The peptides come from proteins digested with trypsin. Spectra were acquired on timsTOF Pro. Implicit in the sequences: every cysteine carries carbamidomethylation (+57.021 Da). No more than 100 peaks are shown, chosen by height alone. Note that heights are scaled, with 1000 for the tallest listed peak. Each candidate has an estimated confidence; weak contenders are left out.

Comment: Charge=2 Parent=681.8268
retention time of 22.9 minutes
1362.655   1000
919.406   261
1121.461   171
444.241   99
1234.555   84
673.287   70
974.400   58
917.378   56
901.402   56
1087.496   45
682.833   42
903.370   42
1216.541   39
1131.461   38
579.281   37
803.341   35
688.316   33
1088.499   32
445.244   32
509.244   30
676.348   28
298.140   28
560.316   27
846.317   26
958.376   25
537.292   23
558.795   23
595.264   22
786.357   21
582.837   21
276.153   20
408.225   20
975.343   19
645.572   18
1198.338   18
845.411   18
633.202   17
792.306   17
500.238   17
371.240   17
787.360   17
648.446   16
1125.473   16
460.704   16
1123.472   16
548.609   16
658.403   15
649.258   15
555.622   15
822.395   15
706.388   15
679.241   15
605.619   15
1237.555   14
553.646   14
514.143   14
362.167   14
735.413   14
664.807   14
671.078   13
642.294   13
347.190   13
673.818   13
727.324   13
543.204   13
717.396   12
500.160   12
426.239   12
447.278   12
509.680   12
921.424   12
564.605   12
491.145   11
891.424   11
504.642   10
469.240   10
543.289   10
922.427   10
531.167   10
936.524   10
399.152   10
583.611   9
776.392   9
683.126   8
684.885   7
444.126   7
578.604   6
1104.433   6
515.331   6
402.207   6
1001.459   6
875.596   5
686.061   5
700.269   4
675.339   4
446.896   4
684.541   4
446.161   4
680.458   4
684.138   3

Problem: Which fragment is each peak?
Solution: 276.153 y2; 347.190 y3; 444.241 y4; 688.316 y6; 803.341 y7; 917.378 y8; 974.400 y9; 1121.461 y10; 1234.555 y11; 560.316 b5; 675.339 b6; 919.406 b8; 1087.496 b10; 1216.541 b11; 1104.433 y10-NH3; 371.240 b3-H2O; 543.289 b5-NH3; 901.402 b8-H2O; 298.140 int. PAE; 445.244 y4 13C; 1088.499 b10 13C

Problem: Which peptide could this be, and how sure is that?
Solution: KLFGNDEDPAEK [99%]